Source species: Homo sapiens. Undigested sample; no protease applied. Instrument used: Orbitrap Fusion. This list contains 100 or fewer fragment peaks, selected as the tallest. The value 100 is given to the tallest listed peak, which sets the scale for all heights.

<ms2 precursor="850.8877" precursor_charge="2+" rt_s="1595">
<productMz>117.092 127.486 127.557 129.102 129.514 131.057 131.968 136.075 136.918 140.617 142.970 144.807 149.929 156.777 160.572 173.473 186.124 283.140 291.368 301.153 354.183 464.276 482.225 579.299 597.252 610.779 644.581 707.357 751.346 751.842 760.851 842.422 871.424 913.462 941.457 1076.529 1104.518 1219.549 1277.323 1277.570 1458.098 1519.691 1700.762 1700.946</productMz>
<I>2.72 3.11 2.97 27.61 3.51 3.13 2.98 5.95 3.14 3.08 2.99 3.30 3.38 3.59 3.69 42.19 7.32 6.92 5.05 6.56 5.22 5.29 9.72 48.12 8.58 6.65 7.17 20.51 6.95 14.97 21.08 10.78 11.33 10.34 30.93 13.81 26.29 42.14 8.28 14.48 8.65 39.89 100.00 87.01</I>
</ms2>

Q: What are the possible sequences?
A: LRGHDQYAYDGKDY
Assignment confidence: 0.99

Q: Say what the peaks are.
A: 136.075 imm. Y; 301.153 internal DGK; 464.276 b4; 482.225 y4; 579.299 b5; 597.252 y5; 707.357 b6; 751.346 b13-H2O²⁺; 751.842 b13-NH3²⁺; 913.462 a8; 941.457 b8; 1076.529 a9; 1104.518 b9; 1219.549 b10; 1519.691 b13; 1700.762 precursor

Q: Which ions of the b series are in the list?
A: b4, b5, b6, b8, b9, b10 and b13.

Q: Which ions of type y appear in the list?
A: y4 and y5.

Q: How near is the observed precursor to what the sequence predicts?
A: Using the theoretical m/z of 850.8868, one obtains an error of +1.1 ppm.

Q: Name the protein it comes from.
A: HLA class I histocompatibility antigen, B alpha chain (HLA-B, P01889), residues 134 to 147.